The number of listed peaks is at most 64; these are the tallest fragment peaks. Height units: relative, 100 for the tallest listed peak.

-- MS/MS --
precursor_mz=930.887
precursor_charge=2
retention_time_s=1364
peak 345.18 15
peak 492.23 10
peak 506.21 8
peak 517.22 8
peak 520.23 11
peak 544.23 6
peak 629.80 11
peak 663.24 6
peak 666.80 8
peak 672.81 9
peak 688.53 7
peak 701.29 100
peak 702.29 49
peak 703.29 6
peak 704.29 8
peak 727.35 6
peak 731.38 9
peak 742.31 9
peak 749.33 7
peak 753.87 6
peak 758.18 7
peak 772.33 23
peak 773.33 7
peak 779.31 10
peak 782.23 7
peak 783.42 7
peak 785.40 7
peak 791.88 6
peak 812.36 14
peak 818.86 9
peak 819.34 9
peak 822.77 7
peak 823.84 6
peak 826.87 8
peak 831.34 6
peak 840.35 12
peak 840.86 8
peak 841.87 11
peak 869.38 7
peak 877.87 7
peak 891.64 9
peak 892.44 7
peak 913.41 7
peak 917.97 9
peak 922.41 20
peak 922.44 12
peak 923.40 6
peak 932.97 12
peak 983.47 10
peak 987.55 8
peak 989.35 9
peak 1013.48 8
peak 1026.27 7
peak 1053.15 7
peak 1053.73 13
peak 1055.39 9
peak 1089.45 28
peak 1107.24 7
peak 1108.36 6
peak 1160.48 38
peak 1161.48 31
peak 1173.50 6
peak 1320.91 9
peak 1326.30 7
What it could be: {"KYQDNYGGYAPSDGYY": "99%"}
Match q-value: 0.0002 | Protein's organism: Homo sapiens | Measured neutral mass: 1859.759 Da
Assigned peaks: y(2) (345.18); b(12)^2+ (672.81); y(6) (701.29); y(6) 13C (702.29); y(7) (772.33); y(7) 13C (773.33); b(6) (812.36); b(15)^2+ (840.35); b(7) (869.38); b(9) (1089.45); b(10) (1160.48); b(10) 13C (1161.48)

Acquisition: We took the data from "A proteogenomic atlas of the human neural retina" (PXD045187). The sample analysed here came from Homo sapiens. Conditions of this sample: material: neural retina; clinical group: healthy (no visual impairment). Protease used: chymotrypsin. Data were collected on timsTOF Pro 2. The fragment scans are low resolution (about ±0.5 m/z).